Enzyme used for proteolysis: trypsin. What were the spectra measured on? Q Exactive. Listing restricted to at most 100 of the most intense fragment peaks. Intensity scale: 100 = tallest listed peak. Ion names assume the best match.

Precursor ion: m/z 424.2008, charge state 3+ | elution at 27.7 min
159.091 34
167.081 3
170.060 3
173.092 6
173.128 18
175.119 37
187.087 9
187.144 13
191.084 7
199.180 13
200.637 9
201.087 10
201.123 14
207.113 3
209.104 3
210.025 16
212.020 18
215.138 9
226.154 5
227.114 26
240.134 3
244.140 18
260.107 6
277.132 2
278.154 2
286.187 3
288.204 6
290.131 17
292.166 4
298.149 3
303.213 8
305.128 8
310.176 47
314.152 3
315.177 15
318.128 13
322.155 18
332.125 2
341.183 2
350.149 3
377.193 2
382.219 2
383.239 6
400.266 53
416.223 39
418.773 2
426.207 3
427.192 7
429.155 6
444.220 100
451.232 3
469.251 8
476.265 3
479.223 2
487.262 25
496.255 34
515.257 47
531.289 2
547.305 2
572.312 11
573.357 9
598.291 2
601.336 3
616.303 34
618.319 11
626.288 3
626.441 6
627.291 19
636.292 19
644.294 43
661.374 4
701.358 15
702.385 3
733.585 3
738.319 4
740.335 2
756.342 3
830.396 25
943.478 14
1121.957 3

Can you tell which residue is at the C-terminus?
Lysine, symbol K.

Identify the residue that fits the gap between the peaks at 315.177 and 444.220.
Taking the difference yields 129.043, in agreement with glutamate (E), residue mass 129.043.

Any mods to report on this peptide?
The answer is no.

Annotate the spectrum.
159.091 is imm. W, 173.092 is int. AE-CO, 201.087 is int. AE, 227.114 is b2-NH3, 244.140 is b2, 290.131 is int. MW-CO, 292.166 is y2-H2O, 298.149 is b3-NH3, 310.176 is y2, 314.152 is y4^2+, 315.177 is b3, 318.128 is int. MW, 322.155 is int. WY-CO, 332.125 is int. AEM, 350.149 is int. WY, 416.223 is a4, 426.207 is b4-H2O, 427.192 is b4-NH3, 444.220 is b4, 487.262 is a5, 496.255 is y3, 515.257 is b5, 616.303 is a6, 626.288 is b6-H2O, 627.291 is y4, 644.294 is b6, 756.342 is y5

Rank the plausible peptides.
  SRAEAEMWYK	secure, 99%

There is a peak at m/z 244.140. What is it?
m/z 244.140, ion b2, the first 2 residues (SR), charge 1+.

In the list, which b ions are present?
b2, b3, b4, b5 and b6.

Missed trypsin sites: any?
Total missed: 1 (after R2).